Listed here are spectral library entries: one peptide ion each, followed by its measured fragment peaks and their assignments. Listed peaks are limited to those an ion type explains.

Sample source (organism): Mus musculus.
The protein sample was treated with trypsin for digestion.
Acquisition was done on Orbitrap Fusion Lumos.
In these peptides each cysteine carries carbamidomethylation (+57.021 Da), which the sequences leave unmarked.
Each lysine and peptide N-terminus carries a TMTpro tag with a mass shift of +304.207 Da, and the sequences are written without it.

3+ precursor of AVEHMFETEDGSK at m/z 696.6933
102.0555 | 13 imm E; 104.0535 | 11 imm M; 110.0717 | 100 imm H; 120.0815 | 23 imm F; 227.0673 | 9 int. ED-H2O; 245.0795 | 9 int. ED;
305.2155 | 19 cleaved tag; 371.2155 | 90 b_4++; 376.2537 | 10 b_1+; 436.7365 | 16 b_5++; 451.3200 | 28 y_1+; 475.3233 | 14 b_2+;
595.3741 | 13 y_3+; 604.3660 | 97 b_3+; 710.3962 | 8 y_4+; 741.4247 | 22 b_4+; 839.4402 | 9 y_5+; 940.4913 | 13 y_6+
How sure: very high, 99%

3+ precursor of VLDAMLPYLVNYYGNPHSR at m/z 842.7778
104.0533 | 20 imm M; 110.0719 | 8 imm H; 136.0762 | 13 imm Y; 175.1197 | 10 y_1+; 183.1502 | 3 int. LP-CO; 207.1251 | 3 int. PH-CO;
211.1450 | 3 int. LP; 214.1202 | 3 int. VN; 233.1295 | 37 int. PY-CO; 235.1197 | 11 int. PH; 250.1215 | 3 int. NY-CO; 261.1242 | 34 int. PY;
262.1537 | 4 y_2+; 278.1145 | 2 int. NY; 305.2146 | 8 cleaved tag; 374.2091 | 14 int. LPY; 376.2894 | 6 a_1+; 382.1882 | 4 y_3-NH3+;
404.2843 | 17 b_1+; 479.2384 | 8 y_4-NH3+; 496.2646 | 16 y_4+; 517.3697 | 6 b_2+; 593.2838 | 4 y_5-NH3+; 604.3990 | 2 a_3+;
610.3068 | 3 y_5+; 632.3969 | 49 b_3+; 650.3027 | 2 y_6-NH3+; 667.3292 | 17 y_6+; 675.4400 | 6 a_4+; 703.4337 | 94 b_4+;
806.4849 | 12 a_5+; 816.4620 | 2 b_5-H2O+; 830.3953 | 23 y_7+; 834.4739 | 100 b_5+; 919.5654 | 6 a_6+; 947.5580 | 56 b_6+;
993.4583 | 17 y_8+; 1090.4786 | 6 y_9-NH3+; 1107.4990 | 35 y_9+; 1206.5701 | 22 y_10+; 1302.6307 | 2 y_11-NH3+; 1319.6511 | 10 y_11+;
1579.7732 | 12 y_13+
How sure: very high, 99%

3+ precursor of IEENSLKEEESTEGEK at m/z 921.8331
305.2147 | 88 cleaved tag; 390.3056 | 46 a_1+; 418.3017 | 60 b_1+; 451.3226 | 55 y_1+; 547.3457 | 41 b_2+; 580.3566 | 19 y_2+;
637.3914 | 100 y_3+; 676.3792 | 38 b_3+; 766.4301 | 30 y_4+; 790.4311 | 37 b_4+; 867.4745 | 26 y_5+; 877.4647 | 32 b_5+;
954.4962 | 35 y_6+; 990.5575 | 32 b_6+; 1083.5690 | 36 y_7+
How sure: very high, 99%